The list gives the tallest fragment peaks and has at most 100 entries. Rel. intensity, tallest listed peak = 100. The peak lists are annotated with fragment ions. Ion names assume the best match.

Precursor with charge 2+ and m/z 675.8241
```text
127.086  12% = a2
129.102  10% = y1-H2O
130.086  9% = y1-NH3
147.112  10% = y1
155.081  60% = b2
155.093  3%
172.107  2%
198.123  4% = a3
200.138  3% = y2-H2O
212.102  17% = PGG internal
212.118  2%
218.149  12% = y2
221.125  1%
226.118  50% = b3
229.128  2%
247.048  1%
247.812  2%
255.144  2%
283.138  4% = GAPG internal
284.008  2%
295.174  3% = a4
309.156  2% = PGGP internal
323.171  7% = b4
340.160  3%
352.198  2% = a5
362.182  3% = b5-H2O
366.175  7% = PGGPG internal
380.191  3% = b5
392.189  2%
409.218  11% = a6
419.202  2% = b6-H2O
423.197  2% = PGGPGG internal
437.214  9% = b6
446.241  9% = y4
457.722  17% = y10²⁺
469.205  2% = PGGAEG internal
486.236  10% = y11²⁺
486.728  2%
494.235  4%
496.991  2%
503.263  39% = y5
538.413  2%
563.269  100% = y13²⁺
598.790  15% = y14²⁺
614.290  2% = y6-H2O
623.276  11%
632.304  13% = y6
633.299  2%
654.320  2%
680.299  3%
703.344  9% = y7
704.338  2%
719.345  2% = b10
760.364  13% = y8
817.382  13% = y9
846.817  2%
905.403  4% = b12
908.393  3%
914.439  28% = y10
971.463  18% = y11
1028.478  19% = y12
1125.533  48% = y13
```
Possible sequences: {"PGAPGGPGGAEGPMAK": 0.99}
Elemental formula: C57H91N17O19S | Error: -4.5 ppm | Intensity explained: 91% | Species: Homo sapiens

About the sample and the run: The biological source of the sample is Homo sapiens. The fragmentation method was HCD.